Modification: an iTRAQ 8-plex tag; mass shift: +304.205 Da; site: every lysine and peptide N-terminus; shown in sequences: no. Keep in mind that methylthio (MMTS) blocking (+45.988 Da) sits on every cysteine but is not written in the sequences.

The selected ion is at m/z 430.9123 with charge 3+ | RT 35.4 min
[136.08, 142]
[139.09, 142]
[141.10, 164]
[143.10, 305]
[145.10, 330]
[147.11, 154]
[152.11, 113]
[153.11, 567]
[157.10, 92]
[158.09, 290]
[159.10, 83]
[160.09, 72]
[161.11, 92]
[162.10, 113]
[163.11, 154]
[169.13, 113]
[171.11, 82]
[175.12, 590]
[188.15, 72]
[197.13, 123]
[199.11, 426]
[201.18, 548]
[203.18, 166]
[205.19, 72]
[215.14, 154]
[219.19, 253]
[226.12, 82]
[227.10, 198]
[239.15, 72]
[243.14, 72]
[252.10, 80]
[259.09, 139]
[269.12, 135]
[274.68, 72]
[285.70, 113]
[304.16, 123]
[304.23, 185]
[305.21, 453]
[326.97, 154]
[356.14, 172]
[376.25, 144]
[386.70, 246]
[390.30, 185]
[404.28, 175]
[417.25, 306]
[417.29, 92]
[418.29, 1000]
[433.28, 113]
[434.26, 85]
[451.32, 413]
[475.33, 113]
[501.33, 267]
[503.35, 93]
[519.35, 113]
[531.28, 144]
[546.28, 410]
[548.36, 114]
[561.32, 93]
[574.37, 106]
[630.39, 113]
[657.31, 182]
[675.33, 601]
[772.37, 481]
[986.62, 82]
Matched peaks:
| m/z | ion |
|---|---|
| 175.12 | y1 |
| 304.16 | y2 |
| 417.25 | y3 |
| 546.28 | y4 |
| 675.33 | y5 |
| 772.37 | y6 |
| 386.70 | y6++ |
| 418.29 | b1 |
| 519.35 | b2 |
| 657.31 | y5-H2O |
| 501.33 | b2-H2O |
| 390.30 | a1 |
| 356.14 | int PEE |
| 305.21 | cleaved tag |
Sequence: LTPEEIER
Conf.: high, 98%
Modifications: only the fixed ones; Molecular formula: C49[13C]7H95N14[15N]O19; Monoisotopic mass: 1289.7134 Da; Precursor error: +1.3 ppm; Matched intensity: 39%; Bond coverage: 7 of 7; Precursor neutral mass: 1289.715 Da

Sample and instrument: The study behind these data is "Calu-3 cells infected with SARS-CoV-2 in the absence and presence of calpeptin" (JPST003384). Taxon: Homo sapiens. The sample: strain: Calu-3; material: cells. Proteins were cut into peptides with trypsin. Recorded on TripleTOF 5600.